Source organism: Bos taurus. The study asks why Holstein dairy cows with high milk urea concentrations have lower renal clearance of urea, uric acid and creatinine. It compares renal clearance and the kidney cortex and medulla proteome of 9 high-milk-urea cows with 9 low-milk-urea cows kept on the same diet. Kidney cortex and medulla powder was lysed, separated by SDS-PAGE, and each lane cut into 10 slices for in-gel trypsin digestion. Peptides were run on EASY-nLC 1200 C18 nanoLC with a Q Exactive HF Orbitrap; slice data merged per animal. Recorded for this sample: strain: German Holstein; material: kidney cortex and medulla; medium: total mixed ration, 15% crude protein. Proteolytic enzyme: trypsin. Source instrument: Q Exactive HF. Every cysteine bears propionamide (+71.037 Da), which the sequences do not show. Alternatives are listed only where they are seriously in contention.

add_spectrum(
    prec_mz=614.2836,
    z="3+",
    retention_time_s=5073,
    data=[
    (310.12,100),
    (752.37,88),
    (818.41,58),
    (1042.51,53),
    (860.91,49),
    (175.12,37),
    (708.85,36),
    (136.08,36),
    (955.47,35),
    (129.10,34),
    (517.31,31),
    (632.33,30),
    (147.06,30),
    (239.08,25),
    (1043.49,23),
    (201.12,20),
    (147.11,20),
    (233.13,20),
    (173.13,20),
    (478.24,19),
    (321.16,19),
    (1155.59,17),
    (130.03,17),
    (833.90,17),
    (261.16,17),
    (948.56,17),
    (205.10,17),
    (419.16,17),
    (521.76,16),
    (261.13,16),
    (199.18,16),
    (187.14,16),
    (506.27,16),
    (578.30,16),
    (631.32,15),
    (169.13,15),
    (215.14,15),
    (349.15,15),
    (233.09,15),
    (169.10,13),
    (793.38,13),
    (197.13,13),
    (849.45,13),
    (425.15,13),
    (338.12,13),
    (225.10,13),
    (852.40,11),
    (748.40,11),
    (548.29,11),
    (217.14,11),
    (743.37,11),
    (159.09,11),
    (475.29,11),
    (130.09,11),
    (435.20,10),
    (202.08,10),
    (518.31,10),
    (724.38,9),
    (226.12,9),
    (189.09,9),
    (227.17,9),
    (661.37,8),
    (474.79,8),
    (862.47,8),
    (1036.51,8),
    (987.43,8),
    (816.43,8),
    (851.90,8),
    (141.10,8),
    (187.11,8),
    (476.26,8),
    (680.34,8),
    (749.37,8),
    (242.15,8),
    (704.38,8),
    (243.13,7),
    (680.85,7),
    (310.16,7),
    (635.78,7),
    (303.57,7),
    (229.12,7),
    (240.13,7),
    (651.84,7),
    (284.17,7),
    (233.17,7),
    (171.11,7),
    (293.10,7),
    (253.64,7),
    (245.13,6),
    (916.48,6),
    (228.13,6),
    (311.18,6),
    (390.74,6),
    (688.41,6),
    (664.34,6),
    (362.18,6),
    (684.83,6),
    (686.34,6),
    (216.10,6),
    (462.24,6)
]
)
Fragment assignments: 175.12 -> y1+ +R; 517.31 -> y4+ +QLT; 632.33 -> y5+ +D; 818.41 -> y6+ +W; 955.47 -> y7+ +H; 478.24 -> y7++; 1042.51 -> y8+ +S; 521.76 -> y8++; 1155.59 -> y9+ +L; 578.30 -> y9++; 651.84 -> y10++ +F; 680.34 -> y11++ +G; 708.85 -> y12++ +G; 752.37 -> y13++ +S; 833.90 -> y14++ +Y; 338.12 -> b2+ +CY; 425.15 -> b3+ +S; 743.37 -> y13-H2O++; 147.06 -> a1+; 310.12 -> a2+; 173.13 -> LS-CO internal; 187.14 -> LT-CO internal; 197.13 -> LT-H2O internal; 201.12 -> LS internal; 202.08 -> SGG internal; 205.10 -> GF internal; 215.14 -> LT internal; 225.10 -> SH internal; 242.15 -> QL internal; 349.15 -> SGGF internal; 136.08 -> imm(Y); 159.09 -> imm(W)
Proposed peptides:
- CYSGGFLSHWDQLTR | secure
Modifications: only the fixed ones
Calculated mass: 1839.8363 Da
Precursor error: -4.0 ppm
Bond coverage: 12 of 14
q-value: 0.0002
Termini: one end was not made by the enzyme
Stretches of unproven order: Q12-T14